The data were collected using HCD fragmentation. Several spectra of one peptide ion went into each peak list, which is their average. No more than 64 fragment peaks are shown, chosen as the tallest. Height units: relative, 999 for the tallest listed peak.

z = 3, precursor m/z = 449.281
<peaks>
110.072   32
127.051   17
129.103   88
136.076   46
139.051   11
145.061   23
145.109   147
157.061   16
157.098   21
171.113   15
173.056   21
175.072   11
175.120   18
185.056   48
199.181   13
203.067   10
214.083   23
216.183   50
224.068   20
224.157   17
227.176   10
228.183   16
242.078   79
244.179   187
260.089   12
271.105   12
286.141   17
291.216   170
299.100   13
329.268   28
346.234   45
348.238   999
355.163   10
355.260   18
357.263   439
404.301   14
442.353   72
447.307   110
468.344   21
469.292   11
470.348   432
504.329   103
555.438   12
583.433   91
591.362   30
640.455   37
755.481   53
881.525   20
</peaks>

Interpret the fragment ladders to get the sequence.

Precursor m/z 449.281 at 3+ works out to 1344.821 Da neutral mass.

y series, C-terminal end first, starting from the mass of water plus a proton (19.018):
y1 291.216: +272.198 = K(+144.10)
y2 348.238: +57.022 = G
y3 447.307: +99.069 = V
y4 504.329: +57.022 = G
y5 591.362: +87.033 = S
MH+ - last y ion: 754.47 = residues left unassigned

b series from the N-terminal end, starting value H+ (1.007):
b1 244.179: +243.172 = V with the terminal +144.10
b2 357.263: +113.084 = L/I
b3 470.348: +113.085 = L/I
b4 583.433: +113.085 = L/I
b5 640.455: +57.022 = G
b6 755.481: +115.026 = D

Matched peptide: [iTRAQ4plex]-VIILGDSGVGK[iTRAQ4plex]. Calculated mass: 1344.822 Da. These steps cannot tell L from I.

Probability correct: 0.98
Peak annotations:
291.216,y1
348.238,y2
447.307,y3
224.157,y3²⁺
504.329,y4
591.362,y5
244.179,b1
357.263,b2
470.348,b3
583.433,b4
640.455,b5
755.481,b6
881.525,b8-H2O
216.183,a1
329.268,a2
442.353,a3
555.438,a4
127.051,internal SG-H2O
129.103,internal GV-CO
145.061,internal SG
157.098,internal GV
171.113,internal LG
173.056,internal GD
175.072,internal DS-CO
185.056,internal DS-H2O
199.181,internal II-CO
203.067,internal DS
227.176,internal II
242.078,internal GDS-H2O
260.089,internal GDS
286.141,internal LGD
145.109,whole tag